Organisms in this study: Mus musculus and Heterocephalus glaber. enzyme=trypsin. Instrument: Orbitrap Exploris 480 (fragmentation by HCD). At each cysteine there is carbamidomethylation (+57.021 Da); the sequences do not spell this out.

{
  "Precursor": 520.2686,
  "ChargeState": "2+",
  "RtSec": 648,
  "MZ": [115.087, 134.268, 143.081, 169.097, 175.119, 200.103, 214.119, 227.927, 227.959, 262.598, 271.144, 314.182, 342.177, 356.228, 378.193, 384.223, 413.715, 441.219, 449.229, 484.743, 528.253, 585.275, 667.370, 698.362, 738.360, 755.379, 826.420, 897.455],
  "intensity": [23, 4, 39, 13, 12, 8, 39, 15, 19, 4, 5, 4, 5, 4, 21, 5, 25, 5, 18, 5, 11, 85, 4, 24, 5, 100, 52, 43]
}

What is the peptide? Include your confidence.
{"AAAAGLGSHER": "secure, 99%"}

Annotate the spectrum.
115.087: a2
143.081: b2
175.119: y1
200.103: AAG internal
214.119: b3
314.182: a5
342.177: b5
378.193: y7 2+
413.715: y8 2+
441.219: y3
449.229: y9 2+
528.253: y4
585.275: y5
698.362: y6
738.360: y7-NH3
755.379: y7
826.420: y8
897.455: y9

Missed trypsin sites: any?
None.

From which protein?
Calpain-2 catalytic subunit (LOC101720177, A0AAX6Q8C9, Heterocephalus glaber), residues 13 to 23.

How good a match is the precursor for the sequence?
The theoretical value, m/z 520.2676, yields a relative error of +1.9 ppm.